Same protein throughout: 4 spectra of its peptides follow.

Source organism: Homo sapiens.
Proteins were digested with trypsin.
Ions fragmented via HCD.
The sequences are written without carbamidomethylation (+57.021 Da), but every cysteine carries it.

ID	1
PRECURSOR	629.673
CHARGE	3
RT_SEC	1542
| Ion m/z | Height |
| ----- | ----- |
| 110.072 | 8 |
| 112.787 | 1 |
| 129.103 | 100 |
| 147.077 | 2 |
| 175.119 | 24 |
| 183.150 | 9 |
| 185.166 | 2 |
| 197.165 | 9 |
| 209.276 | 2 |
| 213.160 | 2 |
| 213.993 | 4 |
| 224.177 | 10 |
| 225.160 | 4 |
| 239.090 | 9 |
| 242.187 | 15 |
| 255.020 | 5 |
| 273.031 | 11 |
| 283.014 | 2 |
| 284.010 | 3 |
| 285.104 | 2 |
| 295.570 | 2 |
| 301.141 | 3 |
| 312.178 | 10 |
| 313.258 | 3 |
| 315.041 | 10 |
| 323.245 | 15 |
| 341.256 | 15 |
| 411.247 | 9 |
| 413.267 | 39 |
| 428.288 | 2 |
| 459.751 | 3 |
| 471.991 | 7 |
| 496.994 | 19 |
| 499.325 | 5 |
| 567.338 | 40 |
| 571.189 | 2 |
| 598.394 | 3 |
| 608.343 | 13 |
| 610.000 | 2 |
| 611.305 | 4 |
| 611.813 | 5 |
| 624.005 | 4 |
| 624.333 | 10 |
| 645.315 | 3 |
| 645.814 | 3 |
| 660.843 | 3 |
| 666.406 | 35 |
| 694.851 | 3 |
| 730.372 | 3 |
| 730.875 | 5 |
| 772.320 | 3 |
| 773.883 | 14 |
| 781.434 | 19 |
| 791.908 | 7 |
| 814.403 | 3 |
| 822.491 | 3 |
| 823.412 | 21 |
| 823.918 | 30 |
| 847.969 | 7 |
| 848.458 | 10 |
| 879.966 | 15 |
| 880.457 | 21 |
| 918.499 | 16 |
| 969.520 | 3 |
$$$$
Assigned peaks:
  175.12 y1 +R
  312.18 y2 +H
  411.25 y3 +V
  567.34 y5 +GV
  666.41 y6 +V
  781.43 y7 +D
  918.50 y8 +H
  459.75 y8++
  645.32 y11++ +SHM[Oxidation]
  694.85 y12++ +V
  730.37 y13++ +A
  773.88 y14++ +S
  823.41 y15++ +V
  879.97 y16++ +L
  242.19 b2 +KL
  341.26 b3 +V
  428.29 b4 +S
  499.33 b5 +A
  598.39 b6 +V
  822.49 b8 +SH
  969.52 b9 +M[Oxidation]
  611.31 b11++ +HD
  660.84 b12++ +V
  224.18 b2-H2O
  225.16 b2-NH3
  323.25 b3-H2O
  313.26 a3
  608.34 prec-CH4SO+++
  185.17 int. LV-CO
  213.16 int. LV
  285.10 int. HM[Oxidation]
  110.07 imm(H)
  611.81 b11++ 13C
  645.81 y11++ 13C
  730.88 y13++ 13C
  823.92 y15++ 13C
Hits:
1. KLVSAVSHM[Oxidation]HDVGVVHR (firm, 99%)

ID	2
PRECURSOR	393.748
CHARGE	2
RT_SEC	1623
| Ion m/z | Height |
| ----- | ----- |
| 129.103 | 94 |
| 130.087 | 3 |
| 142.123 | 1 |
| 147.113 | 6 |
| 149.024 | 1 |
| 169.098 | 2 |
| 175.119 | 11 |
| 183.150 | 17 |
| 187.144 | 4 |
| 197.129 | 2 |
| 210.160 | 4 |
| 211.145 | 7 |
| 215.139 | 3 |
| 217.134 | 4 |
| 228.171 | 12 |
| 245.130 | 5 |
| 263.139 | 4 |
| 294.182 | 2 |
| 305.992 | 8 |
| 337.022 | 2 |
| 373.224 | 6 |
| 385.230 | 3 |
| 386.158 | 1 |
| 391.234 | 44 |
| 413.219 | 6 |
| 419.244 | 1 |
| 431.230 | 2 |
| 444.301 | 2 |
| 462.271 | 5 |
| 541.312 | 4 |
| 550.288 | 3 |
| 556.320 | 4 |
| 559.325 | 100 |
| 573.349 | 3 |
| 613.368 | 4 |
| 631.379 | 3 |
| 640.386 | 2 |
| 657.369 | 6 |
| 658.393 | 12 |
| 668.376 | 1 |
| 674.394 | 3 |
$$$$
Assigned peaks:
  147.11 y1 +K
  294.18 y2 +F
  391.23 y3 +P
  462.27 y4 +A
  559.33 y5 +P
  658.39 y6 +V
  228.17 b2 +KV
  640.39 b6
  129.10 y1-H2O
  130.09 y1-NH3
  373.22 y3-H2O
  210.16 b2-H2O
  211.15 b2-NH3
  169.10 int. PA
  197.13 int. VP
  217.13 int. PF-CO
  245.13 int. PF
  413.22 int. PAPF
Hits:
1. KVPAPFK (firm, 99%)

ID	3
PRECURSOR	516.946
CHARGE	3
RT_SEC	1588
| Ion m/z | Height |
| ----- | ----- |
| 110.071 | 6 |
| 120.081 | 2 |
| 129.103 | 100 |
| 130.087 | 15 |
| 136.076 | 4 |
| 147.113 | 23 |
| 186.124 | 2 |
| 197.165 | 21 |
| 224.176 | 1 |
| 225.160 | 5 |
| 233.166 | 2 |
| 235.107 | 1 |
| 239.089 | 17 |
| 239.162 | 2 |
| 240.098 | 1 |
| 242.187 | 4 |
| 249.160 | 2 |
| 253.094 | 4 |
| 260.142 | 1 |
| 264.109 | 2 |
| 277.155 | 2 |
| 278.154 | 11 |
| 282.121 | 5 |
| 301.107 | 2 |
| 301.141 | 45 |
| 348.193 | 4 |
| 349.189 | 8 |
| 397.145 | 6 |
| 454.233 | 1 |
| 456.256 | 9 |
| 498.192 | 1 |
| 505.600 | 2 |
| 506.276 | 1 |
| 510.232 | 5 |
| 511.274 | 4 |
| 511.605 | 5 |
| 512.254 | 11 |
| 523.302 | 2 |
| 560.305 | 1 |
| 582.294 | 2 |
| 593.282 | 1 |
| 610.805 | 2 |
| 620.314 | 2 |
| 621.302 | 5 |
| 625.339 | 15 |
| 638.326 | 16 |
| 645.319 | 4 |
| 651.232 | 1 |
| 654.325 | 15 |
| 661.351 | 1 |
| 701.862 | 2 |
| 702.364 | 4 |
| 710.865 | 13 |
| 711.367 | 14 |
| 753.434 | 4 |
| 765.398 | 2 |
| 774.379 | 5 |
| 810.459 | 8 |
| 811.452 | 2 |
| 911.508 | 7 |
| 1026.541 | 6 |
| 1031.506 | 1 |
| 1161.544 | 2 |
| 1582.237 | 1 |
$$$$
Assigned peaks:
  147.11 y1 +K
  278.15 y2 +M
  349.19 y3 +A
  512.25 y4 +Y
  625.34 y5 +L
  753.43 y6 +K
  810.46 y7 +G
  911.51 y8 +T
  456.26 y8++
  582.29 y10++ +HD
  610.81 y11++ +G
  654.33 y12++ +S
  710.87 y13++ +I
  242.19 b2 +KI
  523.30 b5 +SGH
  638.33 b6 +D
  701.86 b13++
  129.10 y1-H2O
  130.09 y1-NH3
  260.14 y2-H2O
  645.32 y12-H2O++
  224.18 b2-H2O
  225.16 b2-NH3
  506.28 b5-NH3
  620.31 b6-H2O
  621.30 b6-NH3
  454.23 b9-NH3++
  511.27 prec-NH3+++
  186.12 int. GK
  235.11 int. YA
  249.16 int. LY-CO
  253.09 int. HD
  264.11 int. SGH-H2O
  277.16 int. LY
  282.12 int. SGH
  348.19 int. LYA
  397.15 int. SGHD
  110.07 imm(H)
  136.08 imm(Y)
  511.61 prec-NH3+++ 13C
  711.37 y13++ 13C
Hits:
1. KISGHDTGKLYAMK (firm, 99%)

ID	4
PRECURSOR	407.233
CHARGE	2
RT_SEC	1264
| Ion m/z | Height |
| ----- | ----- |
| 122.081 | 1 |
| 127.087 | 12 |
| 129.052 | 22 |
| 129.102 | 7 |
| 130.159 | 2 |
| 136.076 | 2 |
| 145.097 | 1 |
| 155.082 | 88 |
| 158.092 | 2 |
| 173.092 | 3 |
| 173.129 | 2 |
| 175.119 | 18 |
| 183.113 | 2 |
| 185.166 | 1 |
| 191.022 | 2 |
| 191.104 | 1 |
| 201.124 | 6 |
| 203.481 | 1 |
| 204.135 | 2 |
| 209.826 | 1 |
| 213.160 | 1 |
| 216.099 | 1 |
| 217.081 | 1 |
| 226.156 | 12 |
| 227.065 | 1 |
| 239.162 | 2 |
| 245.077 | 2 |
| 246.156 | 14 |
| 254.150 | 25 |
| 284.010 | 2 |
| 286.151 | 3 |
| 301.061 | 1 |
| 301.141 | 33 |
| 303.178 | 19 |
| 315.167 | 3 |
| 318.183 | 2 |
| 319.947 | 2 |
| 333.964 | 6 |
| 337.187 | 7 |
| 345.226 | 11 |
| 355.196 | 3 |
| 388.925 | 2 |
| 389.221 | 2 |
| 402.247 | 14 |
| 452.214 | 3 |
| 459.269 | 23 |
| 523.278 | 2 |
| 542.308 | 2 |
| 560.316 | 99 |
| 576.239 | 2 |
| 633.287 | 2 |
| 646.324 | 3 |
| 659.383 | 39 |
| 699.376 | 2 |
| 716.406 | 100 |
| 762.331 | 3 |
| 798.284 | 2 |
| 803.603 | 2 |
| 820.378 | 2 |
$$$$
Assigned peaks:
  175.12 y1 +R
  246.16 y2 +A
  345.23 y3 +V
  459.27 y4 +N
  560.32 y5 +T
  659.38 y6 +V
  716.41 y7 +G
  155.08 b2 +PG
  254.15 b3 +V
  355.20 b4 +T
  158.09 y1-NH3
  542.31 y5-H2O
  699.38 y7-NH3
  337.19 b4-H2O
  452.21 b5-NH3
  127.09 a2
  226.16 a3
  173.13 int. VT-CO
  183.11 int. VT-H2O
  201.12 int. VT
  216.10 int. TN
  315.17 int. VTN
Hits:
1. PGVTNVAR (firm, 99%)

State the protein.
Ribosomal protein S6 kinase alpha-5 (RPS6KA5, O75582).

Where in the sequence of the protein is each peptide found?
KISGHDTGKLYAMK (68-81), KVPAPFK (330-336), PGVTNVAR (403-410), KLVSAVSHMHDVGVVHR (527-543).

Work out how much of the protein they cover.
6% (46 of 802 residues).